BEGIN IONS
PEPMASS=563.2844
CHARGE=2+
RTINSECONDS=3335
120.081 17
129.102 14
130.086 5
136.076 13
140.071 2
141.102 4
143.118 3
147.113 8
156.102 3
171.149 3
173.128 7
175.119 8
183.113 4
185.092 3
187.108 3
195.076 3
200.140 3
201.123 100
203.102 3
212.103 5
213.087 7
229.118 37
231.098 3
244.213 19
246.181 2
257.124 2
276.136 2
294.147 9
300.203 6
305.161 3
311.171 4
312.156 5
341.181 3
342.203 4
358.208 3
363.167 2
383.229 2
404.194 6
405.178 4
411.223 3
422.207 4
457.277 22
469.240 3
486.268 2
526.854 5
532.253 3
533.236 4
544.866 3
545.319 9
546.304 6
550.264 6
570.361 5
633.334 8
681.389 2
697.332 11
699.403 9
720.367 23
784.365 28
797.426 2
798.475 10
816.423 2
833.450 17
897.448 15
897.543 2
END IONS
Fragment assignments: y1 +K (147.113), y2 +M(+15.99) (294.147), y3 +Q (422.207), y4 +Q (550.264), y5 +F (697.332), y6 +S (784.365), y7 +L (897.448), b2 +DI (229.118), b3 +L (342.203), y1-H2O (129.102), y1-NH3 (130.086), y2-H2O (276.136), y3-CH4SO (358.208), y3-H2O (404.194), y3-NH3 (405.178), y4-CH4SO (486.268), y4-H2O (532.253), y4-NH3 (533.236), y5-CH4SO (633.334), y6-CH4SO (720.367), y7-CH4SO (833.450), b4-H2O (411.223), a2 (201.123), int. QQ (257.124), int. SFQ (363.167), imm(F) (120.081)
Top hit: DILSFQQM(+15.99)K, 0.99
Chemical formula: C49H80N12O16S; Monoisotopic mass: 1124.5536 Da; Precursor mass error: +0.6 ppm; Matched intensity: 63%; Bond coverage: 7 of 8; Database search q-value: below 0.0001; Protein: Acid phosphatase, putative (EHI_146950, C4M8S6); Taxon: Entamoeba histolytica

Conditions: Material from Entamoeba histolytica HM-1:IMSS was analysed. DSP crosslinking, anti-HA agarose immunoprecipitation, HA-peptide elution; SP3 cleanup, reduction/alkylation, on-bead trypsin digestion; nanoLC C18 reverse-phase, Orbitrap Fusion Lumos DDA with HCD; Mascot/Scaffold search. Enzymatic digestion was performed using trypsin. Mass spectrometer used: Orbitrap Fusion Lumos.